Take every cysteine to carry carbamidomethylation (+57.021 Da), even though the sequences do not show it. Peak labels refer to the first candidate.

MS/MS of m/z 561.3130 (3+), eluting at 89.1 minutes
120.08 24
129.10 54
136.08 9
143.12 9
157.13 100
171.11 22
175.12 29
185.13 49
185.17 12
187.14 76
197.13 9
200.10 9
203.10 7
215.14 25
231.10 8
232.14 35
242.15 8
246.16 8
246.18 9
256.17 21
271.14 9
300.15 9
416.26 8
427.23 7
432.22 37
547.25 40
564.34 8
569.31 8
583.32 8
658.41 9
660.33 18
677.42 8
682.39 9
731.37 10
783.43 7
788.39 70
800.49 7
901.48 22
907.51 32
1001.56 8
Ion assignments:
* 175.12 = y1+
* 232.14 = y2+
* 432.22 = y4+
* 547.25 = y5+
* 660.33 = y6+
* 731.37 = y7+
* 788.39 = y8+
* 901.48 = y9+
* 185.13 = b2+
* 256.17 = b3+
* 583.32 = b8+
* 682.39 = b9+
* 157.13 = a2+
* 143.12 = int. IG-CO
* 171.11 = int. IG
* 200.10 = int. AAG
* 242.15 = int. IGA
* 271.14 = int. AAGA
* 300.15 = int. ALD
Potential peptides: {"AIAAGAAGVVIGALDAEGR": 0.99}
Mods: none | Molecular formula: C72H124N22O24 | Theoretical neutral mass: 1680.9159 Da | Precursor mass error: +0.8 ppm | Explained intensity: 60% | Protein: PF03932 family protein CutC (cutC, A0AAJ5VAC6) | Observed mass: 1680.917 Da

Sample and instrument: Organism(s): Microbacterium sp. The enzyme used for digestion was trypsin. For these measurements the instrument was Q Exactive HF.